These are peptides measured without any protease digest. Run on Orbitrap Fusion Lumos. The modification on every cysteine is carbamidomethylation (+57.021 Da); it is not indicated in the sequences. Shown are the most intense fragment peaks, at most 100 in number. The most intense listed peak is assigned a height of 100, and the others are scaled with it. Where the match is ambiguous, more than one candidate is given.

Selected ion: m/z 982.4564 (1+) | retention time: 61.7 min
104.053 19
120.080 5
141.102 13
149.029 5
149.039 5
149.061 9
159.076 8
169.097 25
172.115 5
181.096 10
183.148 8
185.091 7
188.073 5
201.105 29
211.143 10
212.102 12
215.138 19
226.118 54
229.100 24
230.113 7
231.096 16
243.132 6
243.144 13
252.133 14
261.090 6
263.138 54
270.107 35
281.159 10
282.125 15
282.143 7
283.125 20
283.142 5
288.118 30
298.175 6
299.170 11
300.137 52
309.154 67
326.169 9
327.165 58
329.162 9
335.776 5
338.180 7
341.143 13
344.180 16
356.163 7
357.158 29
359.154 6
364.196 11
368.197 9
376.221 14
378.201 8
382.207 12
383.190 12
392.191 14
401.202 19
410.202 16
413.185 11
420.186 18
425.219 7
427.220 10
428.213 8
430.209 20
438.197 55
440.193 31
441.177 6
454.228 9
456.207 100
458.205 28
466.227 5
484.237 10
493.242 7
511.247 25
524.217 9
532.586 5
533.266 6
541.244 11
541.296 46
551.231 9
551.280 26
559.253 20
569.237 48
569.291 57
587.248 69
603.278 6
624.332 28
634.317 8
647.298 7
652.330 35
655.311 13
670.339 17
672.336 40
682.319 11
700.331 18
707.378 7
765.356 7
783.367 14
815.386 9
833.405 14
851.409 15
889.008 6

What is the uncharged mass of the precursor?
981.449 Da, calculated as (m/z − 1.00728) × 1.

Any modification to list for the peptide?
No, none.

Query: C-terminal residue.
Y = tyrosine.

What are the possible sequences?
MPAGTELTY 0.99

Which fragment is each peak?
104.053: imm M, 201.105: a2, 212.102: int AGT-H2O, 226.118: int PAG, 229.100: b2, 230.113: int AGT, 270.107: int GTE-H2O, 283.125: y2, 288.118: int GTE, 300.137: b3, 326.169: int TEL-H2O, 327.165: int PAGT, 329.162: a4, 344.180: int TEL, 357.158: b4, 359.154: int AGTE, 378.201: y3-H2O, 401.202: int GTEL, 430.209: a5, 440.193: b5-H2O, 456.207: int PAGTE, 458.205: b5, 559.253: a6, 569.237: b6-H2O, 569.291: int PAGTEL, 587.248: b6, 672.336: a7, 682.319: b7-H2O, 700.331: b7, 783.367: b8-H2O, 833.405: y8-H2O, 851.409: y8

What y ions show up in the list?
y2 and y8.

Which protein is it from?
Histone-lysine N-methyltransferase ASH1L (ASH1L, Q9NR48, Homo sapiens), residues 2250 to 2258.